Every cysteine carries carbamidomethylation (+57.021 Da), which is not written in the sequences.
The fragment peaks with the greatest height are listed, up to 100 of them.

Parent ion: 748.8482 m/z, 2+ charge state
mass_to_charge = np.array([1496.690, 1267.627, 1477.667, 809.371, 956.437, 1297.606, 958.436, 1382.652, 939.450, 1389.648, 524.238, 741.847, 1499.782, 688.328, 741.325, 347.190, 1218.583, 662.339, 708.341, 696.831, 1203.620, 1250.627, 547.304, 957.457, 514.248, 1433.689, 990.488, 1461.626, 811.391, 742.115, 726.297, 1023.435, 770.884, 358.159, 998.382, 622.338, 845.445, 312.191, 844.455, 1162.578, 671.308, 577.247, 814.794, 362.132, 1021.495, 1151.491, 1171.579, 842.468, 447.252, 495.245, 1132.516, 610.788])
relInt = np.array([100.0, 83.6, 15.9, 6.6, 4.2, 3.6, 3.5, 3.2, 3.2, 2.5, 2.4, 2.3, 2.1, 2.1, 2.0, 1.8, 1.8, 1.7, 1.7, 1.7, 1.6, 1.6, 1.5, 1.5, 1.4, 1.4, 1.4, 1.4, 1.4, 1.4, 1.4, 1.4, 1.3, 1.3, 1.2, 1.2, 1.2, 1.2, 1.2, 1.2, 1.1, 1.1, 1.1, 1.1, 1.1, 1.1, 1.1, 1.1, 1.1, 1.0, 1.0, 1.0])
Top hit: DNPK(+86.04)FM(+15.99)DTVAEK - 90%
Molecular formula: C64H101N15O24S
Error: -3.1 ppm
Intensity explained: 73%
Bond coverage: 6 of 11
Protein: Clusterin (Clu, Q06890)
Taxon: Mus musculus
Observed mass: 1495.682 Da
Order not shown by the fragments: D1-N2, P3-K4, T8-V9, A10-K12
Fragment matches:
| m/z | ion |
|---|---|
| 347.190 | y3 |
| 524.238 | b4-NH3 |
| 547.304 | y5 |
| 662.339 | y6 |
| 671.308 | b5-NH3 |
| 688.328 | b5 |
| 809.371 | y7 |
| 956.437 | y8 |
| 1132.516 | b9-H2O |
| 1203.620 | y10-CH4SO |
| 1267.627 | y10 |
| 1496.690 | precursor |

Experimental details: The sample was prepared from Mus musculus. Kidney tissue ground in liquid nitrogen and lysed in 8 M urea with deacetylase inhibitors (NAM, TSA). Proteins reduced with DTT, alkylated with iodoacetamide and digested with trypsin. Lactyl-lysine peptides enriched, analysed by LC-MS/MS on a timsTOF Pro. The protease here was trypsin. What were the spectra measured on? timsTOF Pro. Fragments with a clear isotope pattern were recalculated as singly charged ions.